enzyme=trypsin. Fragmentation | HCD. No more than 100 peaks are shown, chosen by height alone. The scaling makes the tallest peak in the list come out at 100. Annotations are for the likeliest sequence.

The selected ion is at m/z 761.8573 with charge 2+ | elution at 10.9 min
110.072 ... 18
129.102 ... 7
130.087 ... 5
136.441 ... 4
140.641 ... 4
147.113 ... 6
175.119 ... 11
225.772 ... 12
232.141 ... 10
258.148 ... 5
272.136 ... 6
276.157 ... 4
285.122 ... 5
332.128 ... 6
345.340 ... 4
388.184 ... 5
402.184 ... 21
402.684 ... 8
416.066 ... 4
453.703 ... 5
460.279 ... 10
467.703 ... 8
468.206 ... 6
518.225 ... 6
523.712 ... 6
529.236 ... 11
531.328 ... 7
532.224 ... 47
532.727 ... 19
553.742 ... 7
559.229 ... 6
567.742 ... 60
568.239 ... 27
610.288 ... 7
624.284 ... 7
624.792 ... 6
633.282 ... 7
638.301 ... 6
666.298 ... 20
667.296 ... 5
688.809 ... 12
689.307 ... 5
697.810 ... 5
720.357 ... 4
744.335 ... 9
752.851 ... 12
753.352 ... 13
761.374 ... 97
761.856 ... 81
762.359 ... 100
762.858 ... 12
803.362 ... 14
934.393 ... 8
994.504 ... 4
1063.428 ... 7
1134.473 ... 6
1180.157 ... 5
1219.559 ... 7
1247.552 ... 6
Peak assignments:
y1 +K	147.11
y2 +E	276.16
y4 +AL	460.28
y6 +ME	720.36
b2 +RD	272.14
b4 +QE	529.24
b5 +H	666.30
b6 +H	803.36
b6^2	402.18
b7 +M	934.39
b7^2	467.70
b8 +E	1063.43
b8^2	532.22
b9 +A	1134.47
b9^2	567.74
b10 +L	1247.55
b10^2	624.28
b11^2 +E	688.81
y1-H2O	129.10
y1-NH3	130.09
y2-H2O	258.15
y9-NH3^2	553.74
b8-NH3^2	523.71
b9-NH3^2	559.23
a5	638.30
precursor-H2O^2	752.85
precursor-NH3^2	753.35
precursor^2	761.86
internal MEA	332.13
imm H	110.07
b6^2 M+1	402.68
b7^2 M+1	468.21
b8^2 M+1	532.73
b9^2 M+1	568.24
b10^2 M+1	624.79
b5 M+1	667.30
b11^2 M+1	689.31
precursor^2 M+1	762.36
precursor^2 M+2	762.86
Hits:
#1 RDQEHHMEALEK - 99%
PTMs: none | Formula: C62H99N21O22S | Mass error: +0.4 ppm | Matched intensity: 74% | Bonds covered: 9 of 11 | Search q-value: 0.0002 | Order not fixed by the main ion series: R1-D2, Q3-E4